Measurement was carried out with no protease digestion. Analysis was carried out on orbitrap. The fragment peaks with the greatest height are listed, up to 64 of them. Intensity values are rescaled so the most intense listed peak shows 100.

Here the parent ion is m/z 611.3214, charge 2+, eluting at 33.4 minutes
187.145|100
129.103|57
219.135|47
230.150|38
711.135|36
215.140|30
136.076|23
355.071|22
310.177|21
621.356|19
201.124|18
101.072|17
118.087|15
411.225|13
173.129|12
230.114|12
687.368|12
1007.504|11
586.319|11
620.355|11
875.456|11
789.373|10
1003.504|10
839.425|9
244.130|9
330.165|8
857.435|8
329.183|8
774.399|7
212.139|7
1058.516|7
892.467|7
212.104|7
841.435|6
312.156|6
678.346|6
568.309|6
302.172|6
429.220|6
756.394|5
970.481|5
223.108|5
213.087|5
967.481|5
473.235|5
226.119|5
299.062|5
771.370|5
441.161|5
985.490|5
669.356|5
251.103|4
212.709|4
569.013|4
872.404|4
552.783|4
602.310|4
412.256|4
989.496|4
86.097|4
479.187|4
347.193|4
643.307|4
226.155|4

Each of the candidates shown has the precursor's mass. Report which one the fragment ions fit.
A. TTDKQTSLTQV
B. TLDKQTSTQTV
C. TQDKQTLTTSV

Candidate B: TLDKQTSTQTV.

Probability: 0.99
Explained peaks:
mz,ion
187.145,a2
219.135,y2
215.140,b2
201.124,y2-H2O
101.072,immonium Q
118.087,y1
230.114,internal QT
687.368,b6
1007.504,y9
586.319,b5
875.456,b8
1003.504,b9
244.130,internal DK
330.165,b3
857.435,b8-H2O
329.183,y3-H2O
774.399,b7
892.467,y8
212.104,internal QT-H2O
312.156,b3-H2O
568.309,b5-H2O
302.172,a3
429.220,b8-H2O(2+)
756.394,b7-H2O
473.235,internal DKQT
985.490,b9-H2O
669.356,b6-H2O
552.783,b10(2+)
602.310,p-H2O(2+)
989.496,y9-H2O
86.097,immonium L/I
347.193,y3